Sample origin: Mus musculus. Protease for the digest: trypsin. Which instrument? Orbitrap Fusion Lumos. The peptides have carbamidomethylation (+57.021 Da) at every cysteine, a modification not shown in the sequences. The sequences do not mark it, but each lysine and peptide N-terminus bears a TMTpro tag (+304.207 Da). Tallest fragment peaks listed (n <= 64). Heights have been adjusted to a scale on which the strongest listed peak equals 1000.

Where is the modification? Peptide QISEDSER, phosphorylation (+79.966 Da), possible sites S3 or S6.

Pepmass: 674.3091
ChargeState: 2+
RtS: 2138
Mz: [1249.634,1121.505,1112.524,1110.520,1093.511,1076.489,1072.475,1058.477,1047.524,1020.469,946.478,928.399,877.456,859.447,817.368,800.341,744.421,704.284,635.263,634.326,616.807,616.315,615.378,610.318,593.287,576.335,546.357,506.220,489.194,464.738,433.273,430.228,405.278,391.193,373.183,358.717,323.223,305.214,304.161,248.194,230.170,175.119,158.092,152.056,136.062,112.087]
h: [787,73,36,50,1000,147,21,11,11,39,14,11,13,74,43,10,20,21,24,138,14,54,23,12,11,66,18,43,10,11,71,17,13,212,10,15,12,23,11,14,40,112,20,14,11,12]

Answer: S3 (QIS(ph)EDSER). Compatible with y3 at 391.193, y4 at 506.220 and y5 at 635.263: S3. Not compatible: S6.

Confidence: 99%
Assigned peaks: immonium R-NH3 at 112.087, y1-NH3 at 158.092, y1 at 175.119, y2 at 304.161, tag ion at 305.214, y3-H2O at 373.183, y3 at 391.193, a1 at 405.278, b1 at 433.273, y4-NH3 at 489.194, y4 at 506.220, b2 at 546.357, b3-H3PO4 at 615.378, y5 at 635.263, y6-H3PO4 at 704.284, b4-H3PO4 at 744.421, y7-H3PO4 at 817.368, b5-H3PO4 at 859.447, b6-H3PO4 at 946.478